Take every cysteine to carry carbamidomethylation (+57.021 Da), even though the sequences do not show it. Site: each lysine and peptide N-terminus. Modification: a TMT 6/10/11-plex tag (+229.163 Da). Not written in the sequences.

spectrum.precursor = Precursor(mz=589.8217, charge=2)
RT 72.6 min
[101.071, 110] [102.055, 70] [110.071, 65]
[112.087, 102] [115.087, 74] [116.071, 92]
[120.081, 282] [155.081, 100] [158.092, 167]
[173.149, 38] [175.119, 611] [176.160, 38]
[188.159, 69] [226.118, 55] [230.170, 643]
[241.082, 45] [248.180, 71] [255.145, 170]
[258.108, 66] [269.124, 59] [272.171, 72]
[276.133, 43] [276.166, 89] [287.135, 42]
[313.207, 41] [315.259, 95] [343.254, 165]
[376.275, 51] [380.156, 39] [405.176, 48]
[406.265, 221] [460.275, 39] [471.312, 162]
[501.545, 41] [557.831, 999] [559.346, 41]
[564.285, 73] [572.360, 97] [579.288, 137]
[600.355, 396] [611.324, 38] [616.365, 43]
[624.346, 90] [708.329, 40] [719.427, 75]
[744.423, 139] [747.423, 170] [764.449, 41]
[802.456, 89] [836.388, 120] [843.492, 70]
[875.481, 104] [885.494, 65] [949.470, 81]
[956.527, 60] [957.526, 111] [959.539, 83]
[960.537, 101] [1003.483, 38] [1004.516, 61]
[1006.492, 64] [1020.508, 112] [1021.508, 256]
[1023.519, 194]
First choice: LQEFQER
Confidence: secure
Next best: n/a
Bond coverage: 6 of 6; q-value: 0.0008; Stretches of unproven order: none
Annotated peaks:
* 175.119 = y1
* 579.288 = y4
* 708.329 = y5
* 836.388 = y6
* 343.254 = b1
* 471.312 = b2
* 600.355 = b3
* 747.423 = b4
* 875.481 = b5
* 1004.516 = b6
* 158.092 = y1-NH3
* 287.135 = y2-NH3
* 315.259 = a1
* 572.360 = a3
* 719.427 = a4
* 405.176 = int(QEF)
* 101.071 = imm Q
* 102.055 = imm E
* 112.087 = imm R-NH3
* 120.081 = imm F
* 230.170 = intact tag

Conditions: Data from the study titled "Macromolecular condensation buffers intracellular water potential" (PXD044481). The sample derives from Mus musculus. Recorded for this sample: material: primary lung fibroblasts; tmt channels: control, hypoosmotic, hyperosmotic, low temperature, high temperature (duplicates) mixed in one run. The sample was digested using trypsin. Mass spectrometer Q Exactive, fragmentation HCD.